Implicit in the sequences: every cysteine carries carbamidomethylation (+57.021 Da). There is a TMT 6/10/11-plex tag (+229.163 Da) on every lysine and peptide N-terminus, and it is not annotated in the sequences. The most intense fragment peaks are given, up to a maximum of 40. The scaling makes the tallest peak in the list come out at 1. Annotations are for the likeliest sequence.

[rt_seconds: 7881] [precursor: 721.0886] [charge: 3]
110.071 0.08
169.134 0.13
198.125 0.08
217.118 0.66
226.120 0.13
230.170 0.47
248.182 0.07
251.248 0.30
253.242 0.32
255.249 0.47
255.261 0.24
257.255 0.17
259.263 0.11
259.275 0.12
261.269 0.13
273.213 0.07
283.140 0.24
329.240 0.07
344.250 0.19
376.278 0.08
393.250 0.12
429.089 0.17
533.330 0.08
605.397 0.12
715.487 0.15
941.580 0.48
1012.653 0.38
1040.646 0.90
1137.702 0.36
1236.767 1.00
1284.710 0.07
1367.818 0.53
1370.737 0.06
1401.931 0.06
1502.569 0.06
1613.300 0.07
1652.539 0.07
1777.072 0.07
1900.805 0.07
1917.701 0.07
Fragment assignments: y2 = 217.118, b3 = 715.487, b5 = 941.580, b6 = 1040.646, b7 = 1137.702, b8 = 1236.767, b9 = 1367.818, a6 = 1012.653, int(PQ-CO) = 198.125, int(PQ) = 226.120, int(PQG) = 283.140, int(VPVP) = 393.250, whole tag = 230.170
Interpretation: GAKPEVPVMPQGVPVPT (good)
Mods: only the fixed ones | Formula: C93[13C]8H167N21[15N]2O26S | Theoretical neutral mass: 2160.2382 Da | Precursor error: +2.6 ppm | Share of listed intensity explained: 61% | Bond coverage: 7 of 16 | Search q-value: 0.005 | Source protein: DNA-(apurinic or apyrimidinic site) lyase (A0A3Q2DY75) | Precursor neutral mass: 2160.244 Da | Cleavage: one end was not made by the enzyme

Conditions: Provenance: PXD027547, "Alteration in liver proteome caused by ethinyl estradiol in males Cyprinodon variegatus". Source species: Cyprinodon variegatus. Proteins were subjected to digestion with trypsin. The data come from LTQ Orbitrap Elite.